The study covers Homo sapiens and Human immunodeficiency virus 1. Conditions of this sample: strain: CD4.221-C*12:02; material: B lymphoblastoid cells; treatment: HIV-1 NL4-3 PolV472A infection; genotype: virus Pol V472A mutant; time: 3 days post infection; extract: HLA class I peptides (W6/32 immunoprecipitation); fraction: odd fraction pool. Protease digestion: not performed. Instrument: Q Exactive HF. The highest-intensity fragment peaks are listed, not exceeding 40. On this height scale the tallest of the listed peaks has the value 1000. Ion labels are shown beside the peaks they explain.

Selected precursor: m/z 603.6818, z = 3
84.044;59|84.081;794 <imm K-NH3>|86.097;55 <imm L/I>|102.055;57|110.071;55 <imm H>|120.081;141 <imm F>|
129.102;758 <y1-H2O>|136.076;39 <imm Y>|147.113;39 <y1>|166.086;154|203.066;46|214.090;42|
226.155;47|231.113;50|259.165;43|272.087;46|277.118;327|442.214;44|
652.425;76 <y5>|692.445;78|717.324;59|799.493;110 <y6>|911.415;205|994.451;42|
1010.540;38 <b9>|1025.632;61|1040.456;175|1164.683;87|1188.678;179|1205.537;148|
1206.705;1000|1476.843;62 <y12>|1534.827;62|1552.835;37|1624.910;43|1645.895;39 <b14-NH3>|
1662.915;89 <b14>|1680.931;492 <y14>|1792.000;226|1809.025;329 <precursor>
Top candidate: KGFGYKNSKFHRVIK, probability 90%
Calculated mass: 1808.0210 Da; Backbone bonds with an ion: 5 of 14; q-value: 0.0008; Protein: Peptidyl-prolyl cis-trans isomerase B (PPIB, P23284); Residues: 84-98; Measured neutral mass: 1808.024 Da; Residues the ladder does not order: G2-F3, G4-K9, H11-I14